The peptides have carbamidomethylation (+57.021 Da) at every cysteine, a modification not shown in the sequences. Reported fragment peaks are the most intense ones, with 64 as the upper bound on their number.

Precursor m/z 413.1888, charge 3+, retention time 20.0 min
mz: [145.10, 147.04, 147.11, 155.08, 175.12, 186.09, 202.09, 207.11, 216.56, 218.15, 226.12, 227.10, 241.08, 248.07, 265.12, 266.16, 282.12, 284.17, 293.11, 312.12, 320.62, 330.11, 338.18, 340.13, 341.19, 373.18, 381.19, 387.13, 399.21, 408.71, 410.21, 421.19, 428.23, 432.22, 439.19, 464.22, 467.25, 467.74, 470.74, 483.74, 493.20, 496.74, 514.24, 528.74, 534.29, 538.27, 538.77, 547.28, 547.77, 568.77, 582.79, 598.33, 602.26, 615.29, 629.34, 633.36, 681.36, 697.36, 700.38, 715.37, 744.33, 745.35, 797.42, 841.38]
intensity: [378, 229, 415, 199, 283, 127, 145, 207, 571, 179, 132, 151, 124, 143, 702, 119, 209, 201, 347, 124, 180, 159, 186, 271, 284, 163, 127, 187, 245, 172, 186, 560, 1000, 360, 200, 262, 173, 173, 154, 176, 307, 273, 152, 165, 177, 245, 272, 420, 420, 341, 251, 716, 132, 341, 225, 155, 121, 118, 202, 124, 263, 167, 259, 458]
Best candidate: YEEAM[Oxidation]GLSGHK - 0.99
Elemental formula: C52H80N14O19S
Calculated monoisotopic mass: 1236.5445 Da
Precursor error: +0.1 ppm
Explained intensity: 32%
Cleavages seen: 7 of 10
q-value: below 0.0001
Taxon: Bos taurus
Observed mass: 1236.545 Da
Residues the ladder does not order: Y1-E2, G6-L7, S8-G9
Matched peaks: y1 147.11; y2 284.17; y4 428.23; y6 598.33; y7^2 373.18; y8^2 408.71; b2 293.11; b4 493.20; y2-H2O 266.16; y4-H2O 410.21; y7-CH4SO^2 341.19; y9-H2O^2 464.22; y10-H2O^2 528.74; a2 265.12; int SGH 282.12
Likely interfering peptide: FSCPETDSHR [z=3] - y1 175.12; y3 399.21; y4 514.24; y5 615.29; y6 744.33; y7 841.38

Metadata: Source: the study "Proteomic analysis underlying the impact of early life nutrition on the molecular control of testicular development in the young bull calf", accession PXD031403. The material is from Bos taurus. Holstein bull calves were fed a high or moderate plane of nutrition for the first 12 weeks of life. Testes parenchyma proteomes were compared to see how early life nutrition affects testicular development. Proteolysis: trypsin. The peptide ions were fragmented by HCD; the mass spectrometer was Q Exactive.